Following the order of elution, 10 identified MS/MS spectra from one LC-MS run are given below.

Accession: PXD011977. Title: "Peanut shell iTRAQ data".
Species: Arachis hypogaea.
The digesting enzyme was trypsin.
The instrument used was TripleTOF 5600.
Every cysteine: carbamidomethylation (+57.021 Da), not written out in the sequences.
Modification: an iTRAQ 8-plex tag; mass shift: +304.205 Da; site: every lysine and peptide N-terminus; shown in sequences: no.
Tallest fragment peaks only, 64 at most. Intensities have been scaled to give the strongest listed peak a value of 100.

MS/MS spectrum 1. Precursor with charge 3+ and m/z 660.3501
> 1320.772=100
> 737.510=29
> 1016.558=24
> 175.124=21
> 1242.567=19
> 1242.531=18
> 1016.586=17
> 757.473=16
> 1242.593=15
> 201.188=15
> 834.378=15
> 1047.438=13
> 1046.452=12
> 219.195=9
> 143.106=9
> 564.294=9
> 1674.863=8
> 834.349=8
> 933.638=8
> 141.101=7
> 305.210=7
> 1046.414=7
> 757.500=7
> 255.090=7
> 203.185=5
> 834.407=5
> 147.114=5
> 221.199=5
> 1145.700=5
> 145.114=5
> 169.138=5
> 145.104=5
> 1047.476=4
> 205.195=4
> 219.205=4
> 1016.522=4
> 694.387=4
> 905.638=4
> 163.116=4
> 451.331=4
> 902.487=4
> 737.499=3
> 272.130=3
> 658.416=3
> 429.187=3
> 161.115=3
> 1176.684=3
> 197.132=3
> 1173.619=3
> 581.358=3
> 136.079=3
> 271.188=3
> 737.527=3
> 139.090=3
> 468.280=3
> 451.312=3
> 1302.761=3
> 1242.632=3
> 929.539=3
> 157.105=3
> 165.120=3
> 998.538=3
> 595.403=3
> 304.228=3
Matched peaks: 834.378 y6 | 1046.452 y8 +PD | 1242.567 y10 +PV | 737.510 b1 +K | 933.638 b3 +PV | 1145.700 b5 +PD | 272.130 y2-H2O | 905.638 a3 | 305.210 cleaved tag
Candidates, best first:
1. KPVPDFSFYDR, 90%

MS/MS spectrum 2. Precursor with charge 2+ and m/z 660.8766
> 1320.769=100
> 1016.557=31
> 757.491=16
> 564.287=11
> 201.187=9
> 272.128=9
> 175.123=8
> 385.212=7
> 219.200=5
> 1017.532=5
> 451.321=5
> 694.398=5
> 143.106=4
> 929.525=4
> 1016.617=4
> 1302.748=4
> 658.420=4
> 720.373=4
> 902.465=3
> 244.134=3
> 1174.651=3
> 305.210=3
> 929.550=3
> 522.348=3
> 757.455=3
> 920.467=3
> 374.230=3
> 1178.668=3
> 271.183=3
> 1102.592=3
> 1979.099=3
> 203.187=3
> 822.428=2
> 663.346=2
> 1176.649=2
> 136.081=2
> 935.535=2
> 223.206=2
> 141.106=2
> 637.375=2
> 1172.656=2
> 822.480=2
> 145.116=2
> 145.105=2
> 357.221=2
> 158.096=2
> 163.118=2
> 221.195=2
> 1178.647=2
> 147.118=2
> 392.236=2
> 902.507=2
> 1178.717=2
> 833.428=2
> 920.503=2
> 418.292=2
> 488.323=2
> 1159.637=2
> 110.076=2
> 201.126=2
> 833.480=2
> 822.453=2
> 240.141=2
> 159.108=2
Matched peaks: 488.323 y4 | 658.420 y6 +GL | 757.491 y7 +V | 929.550 y9 +GD | 564.287 b3 +SGD | 720.373 b5 +VG | 833.480 b6 +L | 920.503 b7 +S
Candidates, best first:
1. SGDVGLSILR, 90%

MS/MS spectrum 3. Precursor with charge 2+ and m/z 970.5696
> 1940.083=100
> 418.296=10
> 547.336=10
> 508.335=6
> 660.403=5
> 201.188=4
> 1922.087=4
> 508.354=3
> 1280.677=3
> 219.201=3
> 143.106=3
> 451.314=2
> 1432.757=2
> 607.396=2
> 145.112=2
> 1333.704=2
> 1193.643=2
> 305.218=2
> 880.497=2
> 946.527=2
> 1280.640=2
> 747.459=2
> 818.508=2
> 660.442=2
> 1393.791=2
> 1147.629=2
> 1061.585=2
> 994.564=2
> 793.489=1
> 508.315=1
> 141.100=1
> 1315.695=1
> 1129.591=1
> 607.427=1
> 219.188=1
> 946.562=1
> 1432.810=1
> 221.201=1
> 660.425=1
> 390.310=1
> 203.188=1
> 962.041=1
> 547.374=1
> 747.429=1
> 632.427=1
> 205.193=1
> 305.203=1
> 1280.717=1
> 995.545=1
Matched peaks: 451.314 y1 +K | 508.335 y2 +G | 607.396 y3 +V | 793.489 y4 +W | 994.564 y6 +NS | 1193.643 y8 +AQ | 1280.677 y9 +S | 1393.791 y10 +I | 418.296 b1 +I | 547.336 b2 +E | 660.425 b3 +I | 747.459 b4 +S | 818.508 b5 +A | 946.562 b6 +Q | 1147.629 b8 +NS | 1333.704 b9 +W | 1432.757 b10 +V | 1315.695 b9-H2O | 632.427 a3 | 962.041 precursor-NH3^2+
Candidates, best first:
1. IEISAQNSWVGK, 99%

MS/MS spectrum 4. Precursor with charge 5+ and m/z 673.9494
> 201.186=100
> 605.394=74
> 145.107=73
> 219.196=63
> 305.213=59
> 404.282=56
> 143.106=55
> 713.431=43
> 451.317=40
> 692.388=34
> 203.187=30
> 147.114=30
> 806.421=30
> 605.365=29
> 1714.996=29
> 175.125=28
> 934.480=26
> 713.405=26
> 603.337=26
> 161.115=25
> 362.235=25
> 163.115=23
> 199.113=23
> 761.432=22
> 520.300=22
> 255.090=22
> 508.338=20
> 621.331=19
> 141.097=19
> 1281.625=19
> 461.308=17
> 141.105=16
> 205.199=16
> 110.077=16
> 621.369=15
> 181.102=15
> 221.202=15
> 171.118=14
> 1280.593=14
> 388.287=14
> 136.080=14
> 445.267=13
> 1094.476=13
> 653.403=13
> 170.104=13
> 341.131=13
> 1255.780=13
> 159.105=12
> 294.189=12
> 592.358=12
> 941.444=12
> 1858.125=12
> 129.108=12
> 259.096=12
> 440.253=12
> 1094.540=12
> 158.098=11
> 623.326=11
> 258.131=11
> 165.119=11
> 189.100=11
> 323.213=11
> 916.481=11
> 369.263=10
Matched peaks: 451.317 y1 +K | 508.338 y2 +G | 605.394 y3 +P | 1255.780 y6 +AFK | 592.358 y11^3+ | 362.235 b1 +G | 520.300 b3 +TG | 692.388 b5 +TA | 806.421 b6 +N | 934.480 b7 +Q | 1094.540 b8 +C | 445.267 b2-H2O | 603.337 b4-H2O | 916.481 b7-H2O | 305.213 cleaved tag
Candidates, best first:
1. GTGTANQCPTIEGGVESFAFKPGK, 90%

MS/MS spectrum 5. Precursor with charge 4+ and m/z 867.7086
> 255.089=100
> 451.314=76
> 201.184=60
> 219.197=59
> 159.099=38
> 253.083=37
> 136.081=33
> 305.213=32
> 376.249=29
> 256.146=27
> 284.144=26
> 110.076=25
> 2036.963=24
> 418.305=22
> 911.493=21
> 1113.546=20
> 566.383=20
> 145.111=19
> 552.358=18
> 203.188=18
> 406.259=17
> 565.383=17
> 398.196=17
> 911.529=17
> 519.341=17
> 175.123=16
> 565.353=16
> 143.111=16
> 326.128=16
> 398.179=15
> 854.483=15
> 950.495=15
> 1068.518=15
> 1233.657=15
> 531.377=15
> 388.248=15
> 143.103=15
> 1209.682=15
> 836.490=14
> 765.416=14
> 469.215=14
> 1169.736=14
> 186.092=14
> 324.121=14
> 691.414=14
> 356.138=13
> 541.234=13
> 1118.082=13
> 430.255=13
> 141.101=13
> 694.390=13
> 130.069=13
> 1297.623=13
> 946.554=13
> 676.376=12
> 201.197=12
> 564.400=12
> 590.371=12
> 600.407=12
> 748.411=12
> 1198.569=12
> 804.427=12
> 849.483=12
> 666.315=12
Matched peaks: 451.314 y1 +K | 565.353 y2 +N | 694.390 y3 +E | 836.490 y5 +AA | 1233.657 y8 +PWN | 406.259 b1 +T | 519.341 b2 +L | 590.371 b3 +A | 691.414 b4 +T | 854.483 b5 +Y | 911.529 b6 +G | 1209.682 b9 +INA | 1118.082 b18^2+ | 676.376 y3-H2O | 748.411 y4-NH3 | 305.213 cleaved tag
Candidates, best first:
1. TLATYGINAVCTHLGCVVPWNAAENK, 90%

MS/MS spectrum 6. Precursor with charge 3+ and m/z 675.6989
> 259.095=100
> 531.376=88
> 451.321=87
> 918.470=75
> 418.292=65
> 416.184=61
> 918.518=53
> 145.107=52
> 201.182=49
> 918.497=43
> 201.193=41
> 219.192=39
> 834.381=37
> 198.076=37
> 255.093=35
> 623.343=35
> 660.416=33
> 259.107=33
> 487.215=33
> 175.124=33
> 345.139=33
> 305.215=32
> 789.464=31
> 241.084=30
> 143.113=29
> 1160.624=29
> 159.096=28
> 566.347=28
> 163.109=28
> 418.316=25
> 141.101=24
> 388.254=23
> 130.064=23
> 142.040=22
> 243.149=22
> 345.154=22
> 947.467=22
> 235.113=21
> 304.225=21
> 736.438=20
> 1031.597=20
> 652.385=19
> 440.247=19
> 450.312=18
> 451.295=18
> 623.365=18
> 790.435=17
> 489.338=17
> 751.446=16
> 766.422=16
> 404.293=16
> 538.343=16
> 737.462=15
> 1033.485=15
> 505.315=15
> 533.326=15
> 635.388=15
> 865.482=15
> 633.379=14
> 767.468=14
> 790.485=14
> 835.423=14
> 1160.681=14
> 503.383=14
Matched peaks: 451.321 y1 +K | 566.347 y2 +D | 623.365 y3 +G | 736.438 y4 +L | 865.482 y5 +E | 418.292 b1 +L | 531.376 b2 +I | 660.416 b3 +E | 789.464 b4 +E | 918.518 b5 +E | 1031.597 b6 +L | 1160.624 b7 +E | 503.383 a2
Candidates, best first:
1. LIEEELEELGDK, 99%

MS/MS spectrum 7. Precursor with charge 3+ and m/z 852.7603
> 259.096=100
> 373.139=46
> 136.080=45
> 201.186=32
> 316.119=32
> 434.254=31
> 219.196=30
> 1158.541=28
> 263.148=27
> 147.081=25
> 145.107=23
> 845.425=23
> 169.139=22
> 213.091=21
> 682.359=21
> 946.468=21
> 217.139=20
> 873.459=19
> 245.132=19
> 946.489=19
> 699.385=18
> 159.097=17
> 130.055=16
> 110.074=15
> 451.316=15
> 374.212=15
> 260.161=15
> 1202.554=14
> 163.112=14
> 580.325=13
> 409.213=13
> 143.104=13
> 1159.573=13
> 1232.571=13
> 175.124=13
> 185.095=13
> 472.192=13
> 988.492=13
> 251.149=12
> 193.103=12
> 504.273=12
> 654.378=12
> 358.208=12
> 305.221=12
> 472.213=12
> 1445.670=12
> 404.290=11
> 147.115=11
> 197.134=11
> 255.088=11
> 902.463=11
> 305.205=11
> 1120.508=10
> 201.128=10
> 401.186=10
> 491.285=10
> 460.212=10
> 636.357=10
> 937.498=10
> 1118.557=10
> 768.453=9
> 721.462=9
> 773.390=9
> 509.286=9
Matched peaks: 260.161 y2 +LQ | 504.273 y4 +PF | 1202.554 y10 | 434.254 b1 +E | 682.359 b3 +TF | 845.425 b4 +Y | 946.489 b5 +T | 1158.541 b7 +PD | 654.378 a3
Candidates, best first:
1. ETFYTPDPVVGYTDYPFLQ, 90%

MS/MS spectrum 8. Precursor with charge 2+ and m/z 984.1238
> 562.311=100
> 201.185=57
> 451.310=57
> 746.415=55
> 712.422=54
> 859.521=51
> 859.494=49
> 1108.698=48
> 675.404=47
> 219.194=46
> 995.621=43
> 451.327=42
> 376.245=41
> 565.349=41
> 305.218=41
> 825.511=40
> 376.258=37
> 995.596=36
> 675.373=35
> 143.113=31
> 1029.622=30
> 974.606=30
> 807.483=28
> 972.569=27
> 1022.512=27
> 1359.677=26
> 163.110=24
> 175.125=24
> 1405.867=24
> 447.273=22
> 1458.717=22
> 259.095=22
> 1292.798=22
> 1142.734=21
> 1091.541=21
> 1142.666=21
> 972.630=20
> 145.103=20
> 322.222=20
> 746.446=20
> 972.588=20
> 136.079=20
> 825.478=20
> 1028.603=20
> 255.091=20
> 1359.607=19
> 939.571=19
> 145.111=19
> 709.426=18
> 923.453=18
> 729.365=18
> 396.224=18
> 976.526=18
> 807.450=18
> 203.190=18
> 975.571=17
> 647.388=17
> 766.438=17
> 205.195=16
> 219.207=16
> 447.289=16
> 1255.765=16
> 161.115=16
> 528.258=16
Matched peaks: 451.310 y1 +K | 712.422 y3 +FN | 825.511 y4 +L | 995.621 y6 +GI | 1108.698 y7 +L | 376.245 b1 +A | 447.289 b2 +A | 562.311 b3 +D | 675.404 b4 +L | 746.446 b5 +A | 859.521 b6 +L | 972.588 b7 +L | 1029.622 b8 +G
Candidates, best first:
1. AADLALLGILFNK, 99%

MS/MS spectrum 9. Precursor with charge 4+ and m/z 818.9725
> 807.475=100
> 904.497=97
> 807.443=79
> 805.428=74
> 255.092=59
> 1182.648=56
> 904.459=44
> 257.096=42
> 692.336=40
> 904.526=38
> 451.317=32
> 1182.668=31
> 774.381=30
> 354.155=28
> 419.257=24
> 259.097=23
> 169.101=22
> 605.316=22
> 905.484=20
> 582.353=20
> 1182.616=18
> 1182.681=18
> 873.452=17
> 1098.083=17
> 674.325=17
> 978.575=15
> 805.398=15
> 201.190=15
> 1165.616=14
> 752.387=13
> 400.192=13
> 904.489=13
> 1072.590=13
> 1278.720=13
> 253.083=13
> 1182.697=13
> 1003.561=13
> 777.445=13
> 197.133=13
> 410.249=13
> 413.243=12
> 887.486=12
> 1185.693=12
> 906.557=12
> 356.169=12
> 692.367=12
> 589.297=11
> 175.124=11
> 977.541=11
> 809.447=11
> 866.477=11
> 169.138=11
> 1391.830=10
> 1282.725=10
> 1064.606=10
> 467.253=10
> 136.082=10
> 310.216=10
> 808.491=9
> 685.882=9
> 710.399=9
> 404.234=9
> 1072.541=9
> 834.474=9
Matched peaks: 451.317 y1 +K | 582.353 y2 +M | 807.475 y4 +PQ | 404.234 y4^2+ | 1064.606 y7 +SAV | 1278.720 y9 +LT | 1391.830 y10 +I | 419.257 b1 +N | 605.316 b3 +AD | 805.428 b5 +SI | 904.497 b6 +V | 1072.590 b8 +PA | 1185.693 b9 +I | 887.486 b6-NH3
Candidates, best first:
1. NADSIVPAIQGVDALIILTSAVPQMK, 90%

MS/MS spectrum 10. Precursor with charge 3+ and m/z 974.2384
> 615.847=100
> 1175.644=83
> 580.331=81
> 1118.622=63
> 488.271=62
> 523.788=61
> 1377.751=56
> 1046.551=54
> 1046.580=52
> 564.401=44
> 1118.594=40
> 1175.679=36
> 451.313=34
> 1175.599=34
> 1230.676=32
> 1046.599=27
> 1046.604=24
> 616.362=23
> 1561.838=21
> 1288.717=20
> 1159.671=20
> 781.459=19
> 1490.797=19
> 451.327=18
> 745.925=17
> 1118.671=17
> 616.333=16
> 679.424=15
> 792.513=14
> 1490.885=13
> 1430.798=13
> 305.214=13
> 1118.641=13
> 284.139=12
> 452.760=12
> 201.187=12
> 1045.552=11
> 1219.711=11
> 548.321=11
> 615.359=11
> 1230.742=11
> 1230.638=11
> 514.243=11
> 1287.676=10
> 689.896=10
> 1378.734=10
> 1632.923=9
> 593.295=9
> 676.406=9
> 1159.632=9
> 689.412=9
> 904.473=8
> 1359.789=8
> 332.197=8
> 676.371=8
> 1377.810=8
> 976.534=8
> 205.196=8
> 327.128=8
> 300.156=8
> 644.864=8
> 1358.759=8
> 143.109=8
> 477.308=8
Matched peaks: 451.313 y1 +K | 564.401 y2 +L | 679.424 y3 +D | 792.513 y4 +L | 1118.641 y7 +PDN | 1175.644 y8 +G | 1288.717 y9 +I | 644.864 y9^2+ | 1359.789 y10 +A | 1430.798 y11 +A | 676.406 b4 | 1046.580 b8 | 1159.671 b9 +L | 1230.676 b10 +A | 1377.751 b11 +F | 1632.923 b14 +LAA | 300.156 int. LDA | 327.128 int. PDN | 332.197 int. LAF
Candidates, best first:
1. TAAQLDAALAFLAAIGPDNLDLK, 99%